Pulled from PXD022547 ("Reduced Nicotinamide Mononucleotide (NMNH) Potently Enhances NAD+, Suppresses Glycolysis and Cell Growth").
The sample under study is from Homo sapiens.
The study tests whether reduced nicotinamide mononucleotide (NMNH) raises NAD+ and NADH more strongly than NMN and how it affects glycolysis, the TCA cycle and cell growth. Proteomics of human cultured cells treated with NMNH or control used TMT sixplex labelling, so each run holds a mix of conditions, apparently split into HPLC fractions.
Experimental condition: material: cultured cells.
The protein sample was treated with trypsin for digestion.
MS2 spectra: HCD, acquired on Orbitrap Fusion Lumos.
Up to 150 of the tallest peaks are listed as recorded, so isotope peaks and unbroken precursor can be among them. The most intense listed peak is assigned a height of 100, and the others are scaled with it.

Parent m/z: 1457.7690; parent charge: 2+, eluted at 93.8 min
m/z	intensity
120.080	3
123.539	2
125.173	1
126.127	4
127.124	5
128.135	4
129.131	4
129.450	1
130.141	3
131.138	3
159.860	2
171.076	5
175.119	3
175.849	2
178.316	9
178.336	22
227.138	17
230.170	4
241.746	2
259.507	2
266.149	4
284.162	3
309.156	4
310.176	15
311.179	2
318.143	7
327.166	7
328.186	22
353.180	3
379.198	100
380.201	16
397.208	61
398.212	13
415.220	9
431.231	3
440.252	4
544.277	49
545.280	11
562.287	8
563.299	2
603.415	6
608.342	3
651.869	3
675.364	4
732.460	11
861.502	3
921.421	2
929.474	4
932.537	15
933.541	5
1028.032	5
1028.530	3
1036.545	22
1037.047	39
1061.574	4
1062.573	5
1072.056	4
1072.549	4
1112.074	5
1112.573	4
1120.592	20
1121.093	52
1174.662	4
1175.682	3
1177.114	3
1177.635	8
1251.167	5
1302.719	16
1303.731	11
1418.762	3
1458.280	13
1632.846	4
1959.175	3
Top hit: (+42.01)-ALTSFLPAPTQLSQDQLEAEEK(+229.16)AR
Estimated confidence: 99%
PTMs: acetylation on the N-terminus and a TMT 6/10/11-plex tag on K22
Chemical formula: C125[13C]4H209N32[15N]O43
Share of listed intensity explained: 62%
Bonds covered: 16 of 23
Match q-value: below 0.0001
From protein: SNW domain-containing protein 1 (SNW1, Q13573)
Location: 2-25
Precursor neutral mass: 2913.523 Da
Peak assignments: 120.080 imm(F); 126.127 reporter ion; 127.124 reporter ion; 128.135 reporter ion; 129.131 reporter ion; 130.141 reporter ion; 131.138 reporter ion; 175.119 y1; 227.138 b2; 230.170 cleaved tag; 266.149 internal PAP; 309.156 internal PTQ-H2O; 310.176 b3-H2O; 311.179 b3-H2O+i; 327.166 internal PTQ; 328.186 b3; 397.208 b4-H2O; 398.212 b4-H2O+i; 415.220 b4; 440.252 internal PTQL; 544.277 b5-H2O; 545.280 b5-H2O+i; 562.287 b5; 603.415 y3; 608.342 internal PAPTQL; 675.364 b6; 732.460 y4; 861.502 y5; 932.537 y6; 933.541 y6+i; 1028.032 y16-NH3^2; 1028.530 y16-NH3^2+i; 1036.545 y16^2; 1037.047 y16^2+i; 1061.574 y7; 1062.573 y7+i; 1072.056 y17^2; 1072.549 y17^2+i; 1112.074 y18-NH3^2; 1112.573 y18-NH3^2+i; 1120.592 y18^2; 1174.662 y8; 1302.719 y9; 1303.731 y9+i; 1632.846 y12